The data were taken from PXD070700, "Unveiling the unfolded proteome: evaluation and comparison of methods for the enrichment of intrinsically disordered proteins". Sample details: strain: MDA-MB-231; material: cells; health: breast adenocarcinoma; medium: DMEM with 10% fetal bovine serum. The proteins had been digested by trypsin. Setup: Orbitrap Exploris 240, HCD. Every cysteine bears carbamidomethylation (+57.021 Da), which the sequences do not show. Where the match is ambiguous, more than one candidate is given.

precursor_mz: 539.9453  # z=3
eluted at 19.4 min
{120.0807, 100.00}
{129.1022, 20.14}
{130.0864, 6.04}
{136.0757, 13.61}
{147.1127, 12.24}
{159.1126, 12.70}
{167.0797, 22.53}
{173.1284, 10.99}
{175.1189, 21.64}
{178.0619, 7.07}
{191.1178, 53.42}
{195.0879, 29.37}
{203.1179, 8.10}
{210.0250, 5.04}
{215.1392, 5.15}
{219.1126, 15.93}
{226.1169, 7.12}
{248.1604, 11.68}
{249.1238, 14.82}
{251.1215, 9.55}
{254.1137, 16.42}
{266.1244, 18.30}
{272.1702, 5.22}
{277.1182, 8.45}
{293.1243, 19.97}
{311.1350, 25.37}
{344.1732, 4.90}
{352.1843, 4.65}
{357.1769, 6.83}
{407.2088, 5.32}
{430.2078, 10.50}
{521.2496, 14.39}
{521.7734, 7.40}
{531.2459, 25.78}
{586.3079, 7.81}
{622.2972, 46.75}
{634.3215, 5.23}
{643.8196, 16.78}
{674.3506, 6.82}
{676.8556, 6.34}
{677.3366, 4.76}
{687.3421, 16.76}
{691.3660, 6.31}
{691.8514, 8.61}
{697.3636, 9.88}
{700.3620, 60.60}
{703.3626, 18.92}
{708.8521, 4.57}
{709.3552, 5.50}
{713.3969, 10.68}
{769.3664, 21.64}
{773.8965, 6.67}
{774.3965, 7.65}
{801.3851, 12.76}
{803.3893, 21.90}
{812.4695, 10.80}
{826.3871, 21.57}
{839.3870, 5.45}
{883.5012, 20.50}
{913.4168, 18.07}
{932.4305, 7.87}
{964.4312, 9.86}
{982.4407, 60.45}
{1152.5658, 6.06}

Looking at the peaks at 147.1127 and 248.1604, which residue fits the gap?
A residue mass of 101.0477, that of threonine (T), matches the observed gap of 101.0477.

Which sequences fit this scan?
AFLDRPSQPTQETK
Confidence: very high

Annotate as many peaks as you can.
y1 +K (147.1127); y2 +T (248.1604); y6 (703.3626); y6^2+ (352.1843); y10^2+ (586.3079); y11^2+ +D (643.8196); y12^2+ +L (700.3620); y13^2+ +F (773.8965); b2 +AF (219.1126); y1-H2O (129.1022); y1-NH3 (130.0864); y7-H2O^2+ (407.2088); y12-NH3^2+ (691.8514); a2 (191.1178); immonium F (120.0807); y13^2+ M+1 (774.3965)

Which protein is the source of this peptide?
Thioredoxin-interacting protein (TXNIP, Q9H3M7), residues 127 to 140.

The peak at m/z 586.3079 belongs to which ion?
That's y10^2+ at m/z 586.3079, in other words the last 10 residues (RPSQPTQETK), charge 2+.